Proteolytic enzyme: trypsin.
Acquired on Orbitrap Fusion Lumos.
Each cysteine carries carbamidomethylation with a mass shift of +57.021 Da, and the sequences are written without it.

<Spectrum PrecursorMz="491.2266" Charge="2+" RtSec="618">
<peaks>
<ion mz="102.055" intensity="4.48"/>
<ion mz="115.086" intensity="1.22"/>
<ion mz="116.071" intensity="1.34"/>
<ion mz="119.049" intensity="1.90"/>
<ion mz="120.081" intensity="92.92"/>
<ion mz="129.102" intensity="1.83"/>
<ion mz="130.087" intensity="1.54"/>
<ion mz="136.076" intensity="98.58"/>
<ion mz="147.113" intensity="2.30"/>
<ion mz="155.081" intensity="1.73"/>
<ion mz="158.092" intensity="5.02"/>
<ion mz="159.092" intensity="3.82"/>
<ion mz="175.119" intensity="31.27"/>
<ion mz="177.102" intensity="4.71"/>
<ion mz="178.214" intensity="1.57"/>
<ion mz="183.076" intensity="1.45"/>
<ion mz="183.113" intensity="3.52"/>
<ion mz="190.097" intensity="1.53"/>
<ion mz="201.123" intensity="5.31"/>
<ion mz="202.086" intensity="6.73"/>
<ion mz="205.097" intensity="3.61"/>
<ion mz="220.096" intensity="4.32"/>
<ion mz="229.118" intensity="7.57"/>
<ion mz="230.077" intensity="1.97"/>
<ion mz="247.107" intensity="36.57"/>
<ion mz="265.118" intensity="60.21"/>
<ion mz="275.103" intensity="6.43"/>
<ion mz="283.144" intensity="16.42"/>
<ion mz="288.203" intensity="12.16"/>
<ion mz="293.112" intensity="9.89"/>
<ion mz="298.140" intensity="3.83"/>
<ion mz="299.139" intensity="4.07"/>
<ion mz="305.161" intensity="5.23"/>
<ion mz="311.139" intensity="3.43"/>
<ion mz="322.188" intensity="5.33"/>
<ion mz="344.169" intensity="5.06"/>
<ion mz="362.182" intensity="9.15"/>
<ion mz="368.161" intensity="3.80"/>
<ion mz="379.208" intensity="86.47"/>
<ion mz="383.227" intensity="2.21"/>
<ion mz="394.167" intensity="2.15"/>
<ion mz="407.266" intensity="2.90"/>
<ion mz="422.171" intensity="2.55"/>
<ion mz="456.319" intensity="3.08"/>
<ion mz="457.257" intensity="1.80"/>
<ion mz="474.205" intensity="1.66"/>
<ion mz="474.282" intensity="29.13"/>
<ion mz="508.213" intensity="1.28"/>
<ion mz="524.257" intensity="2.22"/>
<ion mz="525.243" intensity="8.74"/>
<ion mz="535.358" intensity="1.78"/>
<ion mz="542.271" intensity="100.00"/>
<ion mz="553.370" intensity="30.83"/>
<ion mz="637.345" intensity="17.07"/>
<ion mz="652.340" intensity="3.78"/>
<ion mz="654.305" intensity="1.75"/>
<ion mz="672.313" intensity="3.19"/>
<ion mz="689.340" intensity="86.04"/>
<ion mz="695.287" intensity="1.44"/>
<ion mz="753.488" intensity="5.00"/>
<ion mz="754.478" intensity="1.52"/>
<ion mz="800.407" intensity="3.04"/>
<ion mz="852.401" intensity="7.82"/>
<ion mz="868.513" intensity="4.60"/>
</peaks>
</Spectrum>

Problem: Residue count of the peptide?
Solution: Its length is 7 residues.

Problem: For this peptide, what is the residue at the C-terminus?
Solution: Arginine [R].

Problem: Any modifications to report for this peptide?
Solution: No, none to report.

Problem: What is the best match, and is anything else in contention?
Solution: EYFYGFR
Assignment confidence: secure

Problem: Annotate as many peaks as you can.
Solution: 102.055 [a1]; 120.081 [immonium F]; 136.076 [immonium Y]; 158.092 [y1-NH3]; 175.119 [y1]; 177.102 [GF-CO internal]; 205.097 [GF internal]; 265.118 [a2]; 275.103 [b2-H2O]; 283.144 [YF-CO internal]; 293.112 [b2]; 305.161 [y2-NH3]; 311.139 [YF internal]; 322.188 [y2]; 362.182 [y3-NH3]; 368.161 [FYG internal]; 379.208 [y3]; 422.171 [b3-H2O]; 474.205 [YFY internal]; 525.243 [y4-NH3]; 542.271 [y4]; 672.313 [y5-NH3]; 689.340 [y5]; 852.401 [y6]

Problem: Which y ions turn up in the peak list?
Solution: y1, y2, y3, y4, y5 and y6.

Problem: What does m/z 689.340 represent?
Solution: The signal at m/z 689.340 corresponds to y5, namely the last 5 residues (FYGFR), charge 1+.

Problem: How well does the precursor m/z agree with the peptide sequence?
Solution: The mass error is -0.6 ppm, as the calculated m/z is 491.2269.

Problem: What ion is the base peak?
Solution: Peak m/z 542.271 -> y4: the last 4 residues (YGFR), charge 1+.